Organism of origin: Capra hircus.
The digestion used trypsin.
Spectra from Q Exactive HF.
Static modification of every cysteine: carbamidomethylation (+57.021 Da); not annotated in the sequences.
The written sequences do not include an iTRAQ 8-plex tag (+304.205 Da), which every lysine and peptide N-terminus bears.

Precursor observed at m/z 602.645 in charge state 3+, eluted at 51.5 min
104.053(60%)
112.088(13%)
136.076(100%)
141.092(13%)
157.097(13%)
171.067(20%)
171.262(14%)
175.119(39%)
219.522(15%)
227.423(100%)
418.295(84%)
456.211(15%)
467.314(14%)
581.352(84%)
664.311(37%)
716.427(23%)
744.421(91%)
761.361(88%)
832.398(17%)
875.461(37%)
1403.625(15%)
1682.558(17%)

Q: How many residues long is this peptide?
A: Length: 13 residues.

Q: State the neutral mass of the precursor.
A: Evaluating 3 × (m/z − 1.00728) gives 1804.913 Da.

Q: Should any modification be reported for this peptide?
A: The answer is no.

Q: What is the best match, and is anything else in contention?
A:
  LYYMVAPSAEAMR 99%

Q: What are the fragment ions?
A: 104.053 = immonium M, 112.088 = immonium R-NH3, 136.076 = immonium Y, 175.119 = y1, 418.295 = b1, 456.211 = int(PSAEA), 581.352 = b2, 664.311 = y6, 716.427 = a3, 744.421 = b3, 761.361 = y7, 832.398 = y8, 875.461 = b4

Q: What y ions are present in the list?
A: y1, y6, y7 and y8.

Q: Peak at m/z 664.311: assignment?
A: Ion: y6. m/z: 664.311. Corresponds to the last 6 residues (SAEAMR), charge 1+.

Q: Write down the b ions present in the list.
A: b1, b2, b3 and b4.